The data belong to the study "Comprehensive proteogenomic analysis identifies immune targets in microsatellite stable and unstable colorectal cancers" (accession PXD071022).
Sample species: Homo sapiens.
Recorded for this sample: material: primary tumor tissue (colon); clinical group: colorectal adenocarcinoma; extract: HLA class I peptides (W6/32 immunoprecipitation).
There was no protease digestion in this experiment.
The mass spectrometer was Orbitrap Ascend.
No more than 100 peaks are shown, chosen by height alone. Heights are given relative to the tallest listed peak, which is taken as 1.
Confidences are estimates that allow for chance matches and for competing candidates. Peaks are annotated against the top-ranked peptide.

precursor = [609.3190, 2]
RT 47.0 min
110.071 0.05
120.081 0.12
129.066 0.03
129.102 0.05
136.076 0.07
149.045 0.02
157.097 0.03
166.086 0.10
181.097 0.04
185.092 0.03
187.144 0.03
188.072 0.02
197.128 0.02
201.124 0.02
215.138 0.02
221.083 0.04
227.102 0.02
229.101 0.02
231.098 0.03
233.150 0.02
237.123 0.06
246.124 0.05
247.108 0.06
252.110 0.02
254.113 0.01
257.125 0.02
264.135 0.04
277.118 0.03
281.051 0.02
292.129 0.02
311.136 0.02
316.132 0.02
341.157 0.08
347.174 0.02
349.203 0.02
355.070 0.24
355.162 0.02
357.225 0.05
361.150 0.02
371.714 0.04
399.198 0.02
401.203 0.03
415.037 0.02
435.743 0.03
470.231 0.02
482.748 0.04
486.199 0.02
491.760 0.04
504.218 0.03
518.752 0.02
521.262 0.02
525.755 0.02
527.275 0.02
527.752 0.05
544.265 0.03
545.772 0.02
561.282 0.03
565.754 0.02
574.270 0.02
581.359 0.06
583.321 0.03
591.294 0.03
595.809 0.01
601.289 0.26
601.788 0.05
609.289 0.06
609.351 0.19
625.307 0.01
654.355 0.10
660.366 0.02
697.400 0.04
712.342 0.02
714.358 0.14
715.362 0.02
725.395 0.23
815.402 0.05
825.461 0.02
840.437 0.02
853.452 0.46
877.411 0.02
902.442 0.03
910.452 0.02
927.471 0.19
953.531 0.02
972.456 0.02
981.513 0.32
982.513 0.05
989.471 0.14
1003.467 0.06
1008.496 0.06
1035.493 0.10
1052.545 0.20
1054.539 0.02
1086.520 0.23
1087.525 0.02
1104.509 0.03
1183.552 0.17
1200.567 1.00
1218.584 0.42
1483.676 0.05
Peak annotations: y1 +F at 166.086, y2 +A at 237.123, b2 +IS at 201.124, b3 +R at 357.225, b5 +PE at 583.321, b6 +A at 654.355, b7 +A at 725.395, b8 +Q at 853.452, b9 +Q at 981.513, b10 +A at 1052.545, y3-H2O at 347.174, y10-NH3 2+ at 544.265, b9-NH3 2+ at 482.748, a7 at 697.400, a8 at 825.461, int AAQQ at 399.198, immonium F at 120.081, b9 isotope at 982.513
Sequences that fit: {"ISRPEAAQQAF": 0.99}
Modified residues: none | Chemical formula: C53H84N16O17 | Monoisotopic mass: 1216.6200 Da | Precursor mass error: +2.8 ppm | Protein: Homocysteine-responsive endoplasmic reticulum-resident ubiquitin-like domain member 1 protein (HERPUD1, Q15011) | Taxon: Homo sapiens | Measured neutral mass: 1216.623 Da
Further peaks fit a co-eluting peptide: MPSSTPLYHNA (2+, m/z 609.29): b2 at 229.101, b3 at 316.132, y3 at 341.157, y4 at 504.218, y6 at 714.358, y7 at 815.402, b8 at 877.411, y8 at 902.442, y9 at 989.471, y10 at 1086.520